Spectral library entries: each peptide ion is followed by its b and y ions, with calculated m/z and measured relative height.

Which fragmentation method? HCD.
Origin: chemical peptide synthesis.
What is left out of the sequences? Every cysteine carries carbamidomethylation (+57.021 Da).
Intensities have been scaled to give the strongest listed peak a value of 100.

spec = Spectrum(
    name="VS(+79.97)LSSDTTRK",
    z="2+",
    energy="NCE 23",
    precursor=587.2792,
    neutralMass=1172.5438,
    mass_to_charge=[147.113, 267.074, 380.158, 397.704, 454.246, 505.309, 537.745, 620.336, 669.249, 707.368, 794.400, 907.484],
    h=[16, 10, 3, 4, 43, 35, 100, 8, 7, 19, 32, 14],
    annotation=["y1", "b2", "b3", "y7++", "y8++", "y4", "y9++", "y5", "b6", "y6", "y7", "y8"]
)

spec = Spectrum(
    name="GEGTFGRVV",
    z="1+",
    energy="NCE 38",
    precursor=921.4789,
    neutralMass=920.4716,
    mass_to_charge=[187.071, 217.155, 244.093, 345.140, 373.256, 430.277, 492.209, 549.230, 577.346, 678.393, 705.331, 735.415, 804.400],
    h=[72, 22, 40, 47, 13, 25, 13, 7, 27, 8, 97, 100, 17],
    annotation=["b2", "y2", "b3", "b4", "y3", "y4", "b5", "b6", "y5", "y6", "b7", "y7", "b8"]
)

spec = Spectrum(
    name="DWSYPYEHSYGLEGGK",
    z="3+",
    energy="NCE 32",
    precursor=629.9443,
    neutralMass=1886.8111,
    mass_to_charge=[147.113, 204.134, 261.156, 302.114, 389.146, 474.233, 503.282, 538.754, 560.304, 620.286, 668.812, 723.367, 750.344, 793.860, 810.399, 947.458, 1076.501, 1239.564, 1336.617],
    h=[6, 5, 15, 25, 5, 7, 2, 5, 8, 9, 100, 7, 16, 16, 15, 18, 12, 6, 9],
    annotation=["y1", "y2", "y3", "b2", "b3", "y9++", "y5", "y10++", "y6", "y11++", "y12++", "y7", "y13++", "y14++", "y8", "y9", "y10", "y11", "y12"]
)

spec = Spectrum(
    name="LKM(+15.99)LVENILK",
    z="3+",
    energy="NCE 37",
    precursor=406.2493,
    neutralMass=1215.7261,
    mass_to_charge=[147.113, 187.144, 195.114, 242.186, 244.166, 260.197, 373.281, 389.222, 487.324, 502.306, 601.374, 616.366, 715.435, 828.519, 844.460],
    h=[100, 4, 14, 69, 5, 100, 17, 54, 20, 23, 5, 35, 4, 4, 5],
    annotation=["y1", "y3++", "b3++", "b2", "y4++", "y2", "y3", "b3", "y4", "b4", "b5", "y5", "y6", "y7", "b7"]
)